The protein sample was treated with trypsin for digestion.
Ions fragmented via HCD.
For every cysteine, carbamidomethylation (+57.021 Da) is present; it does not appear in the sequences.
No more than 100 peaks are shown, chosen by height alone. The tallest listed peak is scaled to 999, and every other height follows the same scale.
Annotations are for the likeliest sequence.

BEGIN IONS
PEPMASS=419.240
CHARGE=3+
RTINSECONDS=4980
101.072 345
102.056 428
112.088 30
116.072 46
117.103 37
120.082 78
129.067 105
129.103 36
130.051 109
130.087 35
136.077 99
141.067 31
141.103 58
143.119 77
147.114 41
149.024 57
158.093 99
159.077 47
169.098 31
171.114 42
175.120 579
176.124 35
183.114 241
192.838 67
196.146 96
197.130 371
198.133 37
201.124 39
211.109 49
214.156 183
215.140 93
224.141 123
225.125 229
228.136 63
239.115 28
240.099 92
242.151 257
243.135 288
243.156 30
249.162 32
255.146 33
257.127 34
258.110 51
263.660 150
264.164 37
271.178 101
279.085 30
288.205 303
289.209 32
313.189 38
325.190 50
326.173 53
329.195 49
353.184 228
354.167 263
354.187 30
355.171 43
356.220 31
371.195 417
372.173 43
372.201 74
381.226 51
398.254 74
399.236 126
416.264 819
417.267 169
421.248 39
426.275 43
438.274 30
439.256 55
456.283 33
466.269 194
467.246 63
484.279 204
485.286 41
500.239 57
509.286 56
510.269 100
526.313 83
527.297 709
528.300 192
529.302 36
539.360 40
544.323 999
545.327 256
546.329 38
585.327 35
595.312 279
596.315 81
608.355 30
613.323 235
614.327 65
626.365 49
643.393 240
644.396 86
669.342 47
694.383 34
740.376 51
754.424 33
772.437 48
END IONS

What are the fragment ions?
| m/z | ion |
|---|---|
| 101.072 | a1 |
| 102.056 | imm. E |
| 112.088 | imm. R-17 |
| 158.093 | y1-17 |
| 175.120 | y1 |
| 176.124 | y1 13C |
| 214.156 | a2 |
| 215.140 | internal LE-28 |
| 224.141 | b2-18 |
| 225.125 | b2-17 |
| 228.136 | internal VQ |
| 242.151 | b2 |
| 243.135 | internal LE |
| 243.156 | b2 13C |
| 257.127 | internal QQ |
| 271.178 | y2-17 |
| 288.205 | y2 |
| 289.209 | y2 13C |
| 353.184 | b3-18 |
| 354.167 | b3-17 |
| 354.187 | b3-18 13C |
| 355.171 | b3-17 13C |
| 356.220 | internal LEL |
| 371.195 | b3 |
| 372.201 | b3 13C |
| 398.254 | y3-18 |
| 399.236 | y3-17 |
| 416.264 | y3 |
| 417.267 | y3 13C |
| 456.283 | a4 |
| 466.269 | b4-18 |
| 484.279 | b4 |
| 485.286 | b4 13C |
| 526.313 | y4-18 |
| 527.297 | y4-17 |
| 528.300 | y4-17 13C |
| 529.302 | y4-17 13C2 |
| 544.323 | y4 |
| 545.327 | y4 13C |
| 546.329 | y4 13C2 |
| 585.327 | a5 |
| 595.312 | b5-18 |
| 596.315 | b5-18 13C |
| 613.323 | b5 |
| 614.327 | b5 13C |
| 626.365 | y5-17 |
| 643.393 | y5 |
| 644.396 | y5 13C |
| 694.383 | b6-18 |
| 754.424 | y6-18 |
| 772.437 | y6 |

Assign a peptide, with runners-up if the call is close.
QLELEVQQLR 0.99

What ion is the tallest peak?
mz=544.323; ion=y4; description=the last 4 residues (QQLR), charge 1+

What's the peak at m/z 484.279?
It is b4 at m/z 484.279: the first 4 residues (QLEL), charge 1+.